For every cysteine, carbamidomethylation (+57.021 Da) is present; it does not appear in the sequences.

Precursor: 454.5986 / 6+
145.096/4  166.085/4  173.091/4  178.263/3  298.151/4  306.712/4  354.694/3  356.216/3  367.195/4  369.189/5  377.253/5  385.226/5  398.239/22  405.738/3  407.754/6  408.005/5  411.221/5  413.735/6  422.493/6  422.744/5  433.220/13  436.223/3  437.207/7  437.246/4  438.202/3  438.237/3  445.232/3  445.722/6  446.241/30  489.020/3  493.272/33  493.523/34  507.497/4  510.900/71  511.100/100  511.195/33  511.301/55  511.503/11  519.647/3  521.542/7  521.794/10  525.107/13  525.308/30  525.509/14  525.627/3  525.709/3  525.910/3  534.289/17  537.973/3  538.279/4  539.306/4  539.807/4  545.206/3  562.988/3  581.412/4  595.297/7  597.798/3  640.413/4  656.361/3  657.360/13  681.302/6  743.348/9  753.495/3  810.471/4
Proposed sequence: TAVRLVLPGELAKHAVSEGTKAVTKF
ID confidence: outside chance
Fragment matches:
* 145.096 = a2
* 166.085 = y1
* 173.091 = b2
* 377.253 = b7²⁺
* 519.647 = b15³⁺
* 534.289 = y10²⁺
* 562.988 = y16³⁺
* 640.413 = b6
* 657.360 = y19³⁺
* 753.495 = b7
* 810.471 = b24³⁺

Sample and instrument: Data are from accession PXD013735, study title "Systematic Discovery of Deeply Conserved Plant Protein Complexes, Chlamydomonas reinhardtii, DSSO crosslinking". This one is from Chlamydomonas reinhardtii. Recorded for this sample: run type: fraction series; strain: UTEX 90; material: whole-cell native extract; treatment: DSSO crosslinking (0.5 mM, 1 hour); extract: size exclusion chromatography fraction of native extract; fraction: SEC fraction 19. Cleaved with chymotrypsin. The instrument was Orbitrap Fusion Lumos, and the fragmentation method was CID.